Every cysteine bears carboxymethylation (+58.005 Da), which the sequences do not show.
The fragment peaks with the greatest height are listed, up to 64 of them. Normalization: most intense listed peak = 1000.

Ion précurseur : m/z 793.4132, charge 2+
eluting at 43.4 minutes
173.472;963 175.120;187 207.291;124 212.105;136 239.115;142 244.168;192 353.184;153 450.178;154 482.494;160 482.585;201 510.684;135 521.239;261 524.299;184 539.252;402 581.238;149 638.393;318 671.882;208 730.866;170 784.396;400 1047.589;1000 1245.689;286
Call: GEGPPTPPSQPPLSPK (prob. 90%)
Mods: none
Calculated mass: 1584.8148 Da
Precursor mass error: -1.8 ppm
Backbone bonds with an ion: 5 of 15
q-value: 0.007
Source protein: Phosphatidylinositol 3,4,5-trisphosphate 5-phosphatase 1 (Inpp5d, Q9ES52)
Position in protein: 959-974
Precursor neutral mass: 1584.812 Da
Order not shown by the fragments: G1-G3, P5-T6, P7-Q10, P11-S14, P15-K16
Peak identities: y2 (244.168), GPPT internal (353.184), b6-H2O (521.239), y10^2 (524.299), b6 (539.252), y6 (638.393), y13^2 (671.882), y10 (1047.589), y12 (1245.689)

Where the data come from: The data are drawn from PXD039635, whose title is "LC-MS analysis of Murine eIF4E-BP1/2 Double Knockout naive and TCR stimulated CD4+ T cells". Sample species: Mus musculus. Conditions of this sample: material: CD4+ T cells. The proteins underwent trypsin digestion. Instrument of acquisition: Orbitrap Fusion.